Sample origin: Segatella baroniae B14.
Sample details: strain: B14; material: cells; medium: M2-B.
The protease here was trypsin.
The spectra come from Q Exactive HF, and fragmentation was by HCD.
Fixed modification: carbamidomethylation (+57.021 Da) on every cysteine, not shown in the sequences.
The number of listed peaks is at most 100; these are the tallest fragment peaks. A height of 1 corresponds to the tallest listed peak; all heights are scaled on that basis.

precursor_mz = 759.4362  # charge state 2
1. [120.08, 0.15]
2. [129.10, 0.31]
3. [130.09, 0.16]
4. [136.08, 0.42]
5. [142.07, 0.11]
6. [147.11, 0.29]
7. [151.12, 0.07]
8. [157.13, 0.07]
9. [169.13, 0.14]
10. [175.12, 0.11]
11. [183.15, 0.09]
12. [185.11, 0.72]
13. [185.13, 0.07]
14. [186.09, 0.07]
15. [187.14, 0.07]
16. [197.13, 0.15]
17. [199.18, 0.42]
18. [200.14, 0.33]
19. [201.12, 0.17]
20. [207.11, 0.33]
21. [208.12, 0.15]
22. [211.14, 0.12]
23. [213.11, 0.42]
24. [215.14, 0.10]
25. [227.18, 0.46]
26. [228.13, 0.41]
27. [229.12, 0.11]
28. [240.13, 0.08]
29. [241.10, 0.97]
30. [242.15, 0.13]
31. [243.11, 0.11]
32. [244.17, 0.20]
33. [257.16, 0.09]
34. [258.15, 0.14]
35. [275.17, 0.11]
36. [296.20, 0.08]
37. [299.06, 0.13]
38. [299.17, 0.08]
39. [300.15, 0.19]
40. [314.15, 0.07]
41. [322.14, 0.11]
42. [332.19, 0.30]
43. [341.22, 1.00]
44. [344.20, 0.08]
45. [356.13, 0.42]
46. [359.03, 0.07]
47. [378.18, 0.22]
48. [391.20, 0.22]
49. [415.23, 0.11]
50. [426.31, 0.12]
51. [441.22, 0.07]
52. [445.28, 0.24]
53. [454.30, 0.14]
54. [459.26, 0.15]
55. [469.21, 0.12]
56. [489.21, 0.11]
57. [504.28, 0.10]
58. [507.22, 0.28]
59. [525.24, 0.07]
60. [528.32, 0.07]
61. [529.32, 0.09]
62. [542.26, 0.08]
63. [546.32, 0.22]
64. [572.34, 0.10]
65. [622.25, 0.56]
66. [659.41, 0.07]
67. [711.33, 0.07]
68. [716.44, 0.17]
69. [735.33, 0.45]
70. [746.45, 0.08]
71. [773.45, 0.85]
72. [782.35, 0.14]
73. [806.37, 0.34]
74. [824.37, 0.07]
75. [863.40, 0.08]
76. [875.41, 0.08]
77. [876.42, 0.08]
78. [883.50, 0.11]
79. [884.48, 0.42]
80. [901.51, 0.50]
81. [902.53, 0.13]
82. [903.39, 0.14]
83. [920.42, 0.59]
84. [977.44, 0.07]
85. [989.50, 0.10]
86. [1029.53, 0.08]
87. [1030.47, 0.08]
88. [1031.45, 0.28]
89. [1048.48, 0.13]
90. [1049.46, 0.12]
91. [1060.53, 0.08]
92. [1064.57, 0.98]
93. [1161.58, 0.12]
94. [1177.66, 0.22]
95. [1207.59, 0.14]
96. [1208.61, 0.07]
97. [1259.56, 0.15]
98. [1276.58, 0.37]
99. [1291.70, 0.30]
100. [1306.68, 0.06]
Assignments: b3 = 341.22 | y10 = 1064.57 | y8 = 773.45 | y9 = 901.51 | b2 = 227.18 | imm Y = 136.08 | y9-NH3 = 884.48 | a2 = 199.18 | int. GGL = 228.13 | y1-H2O = 129.10 | y12 = 1291.70 | y3 = 332.19 | y1 = 147.11 | y4 = 445.28 | y11 = 1177.66 | y5 = 546.32 | int. NLY = 391.20 | y1-NH3 = 130.09 | y2-NH3 = 258.15 | b4 = 454.30 | a4 = 426.31 | int. QGG = 243.11 | y2 = 275.17 | y9-H2O = 883.50 | int. LNLY = 504.28 | y2-H2O = 257.16 | int. LGQ = 299.17 | y5-H2O = 528.32 | y6 = 659.41
Interpretation: ILNLYQGGLTLGQK
Probability correct: 99%
Modified residues: none | Chemical formula: C69H116N18O20 | Theoretical neutral mass: 1516.8613 Da | Precursor mass error: -2.3 ppm | Matched intensity: 42% | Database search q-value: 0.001 | From protein: Endopeptidase PepO (pepO, D8DYM9) | Protein positions: 157-170 | Measured neutral mass: 1516.858 Da | Specificity: one end was not made by the enzyme | Stretches of unproven order: none